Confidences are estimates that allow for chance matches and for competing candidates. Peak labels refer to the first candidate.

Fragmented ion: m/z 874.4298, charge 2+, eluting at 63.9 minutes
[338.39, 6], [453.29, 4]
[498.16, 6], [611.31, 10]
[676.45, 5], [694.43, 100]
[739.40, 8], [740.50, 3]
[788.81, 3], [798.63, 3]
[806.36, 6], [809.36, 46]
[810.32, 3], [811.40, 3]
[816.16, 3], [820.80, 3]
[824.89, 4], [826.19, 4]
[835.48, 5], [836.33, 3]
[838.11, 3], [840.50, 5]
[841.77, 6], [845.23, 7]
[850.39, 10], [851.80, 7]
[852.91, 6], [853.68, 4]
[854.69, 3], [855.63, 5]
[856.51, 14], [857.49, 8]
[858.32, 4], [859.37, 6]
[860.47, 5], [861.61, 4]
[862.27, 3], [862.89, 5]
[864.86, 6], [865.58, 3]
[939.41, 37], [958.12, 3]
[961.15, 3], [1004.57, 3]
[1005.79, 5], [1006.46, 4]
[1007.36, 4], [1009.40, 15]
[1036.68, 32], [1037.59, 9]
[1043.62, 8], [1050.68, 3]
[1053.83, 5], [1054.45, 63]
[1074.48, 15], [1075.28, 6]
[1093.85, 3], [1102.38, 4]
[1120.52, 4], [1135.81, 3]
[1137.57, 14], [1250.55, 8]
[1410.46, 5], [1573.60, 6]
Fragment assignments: 453.29: y3, 694.43: y6, 809.36: y7, 1009.40: y9, 1137.57: y10, 1250.55: y11, 498.16: b5, 611.31: b6, 739.40: b7, 939.41: b9, 1054.45: b10, 1410.46: b14, 1573.60: b15, 862.27: y8-H2O, 1120.52: y10-NH3, 850.39: b8-H2O, 1036.68: b10-H2O, 840.50: a8, 865.58: precursor-H2O++, 740.50: b7 iso1, 810.32: y7 iso1, 1037.59: b10-H2O iso1
Proposed peptide: ALEALIQEADPGSDYR
Assignment confidence: confident, 99%
Not ruled out: -
Chemical formula: C75H118N20O28 | Theoretical neutral mass: 1746.8424 Da | Mass error: +1.5 ppm | Intensity explained: 65% | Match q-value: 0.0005 | Measured neutral mass: 1746.845 Da | Stretches of unproven order: A1-L5, E8-A9, P11-S13

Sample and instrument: Sample organism: Magallana gigas. The sample: material: gill mitochondria. Protease used: trypsin. For these spectra the fragmentation method was CID. Fragment masses are of low resolution, good to about 0.5 m/z.